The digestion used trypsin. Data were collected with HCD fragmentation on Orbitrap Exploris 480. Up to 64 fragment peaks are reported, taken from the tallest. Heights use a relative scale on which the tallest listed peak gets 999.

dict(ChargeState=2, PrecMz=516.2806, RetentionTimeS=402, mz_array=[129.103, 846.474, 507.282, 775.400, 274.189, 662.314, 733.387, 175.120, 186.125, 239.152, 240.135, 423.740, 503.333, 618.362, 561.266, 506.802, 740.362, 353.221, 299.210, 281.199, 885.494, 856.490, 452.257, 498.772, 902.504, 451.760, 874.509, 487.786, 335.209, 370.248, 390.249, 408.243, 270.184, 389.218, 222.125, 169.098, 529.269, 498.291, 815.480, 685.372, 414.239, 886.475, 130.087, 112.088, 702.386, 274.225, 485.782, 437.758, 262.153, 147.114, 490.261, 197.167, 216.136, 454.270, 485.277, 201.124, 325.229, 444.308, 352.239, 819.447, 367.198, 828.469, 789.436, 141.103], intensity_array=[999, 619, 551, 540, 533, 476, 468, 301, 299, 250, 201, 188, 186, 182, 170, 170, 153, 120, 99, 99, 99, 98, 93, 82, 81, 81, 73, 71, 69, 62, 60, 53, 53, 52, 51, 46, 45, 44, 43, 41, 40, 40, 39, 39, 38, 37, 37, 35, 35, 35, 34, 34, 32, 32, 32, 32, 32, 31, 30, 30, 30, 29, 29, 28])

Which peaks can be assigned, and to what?
175.120 y1 +R, 274.189 y2 +V, 389.218 y3 +D, 561.266 y5 +GD, 662.314 y6 +T, 775.400 y7 +L, 370.248 b3 +QKL, 886.475 y8-NH3, 239.152 b2-H2O, 240.135 b2-NH3, 352.239 b3-H2O, 353.221 b3-NH3, 454.270 b4-NH3, 740.362 b7-H2O, 112.088 immonium R-NH3

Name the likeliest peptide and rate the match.
QKLTGDDVR
P(correct): 99%
Also possible: none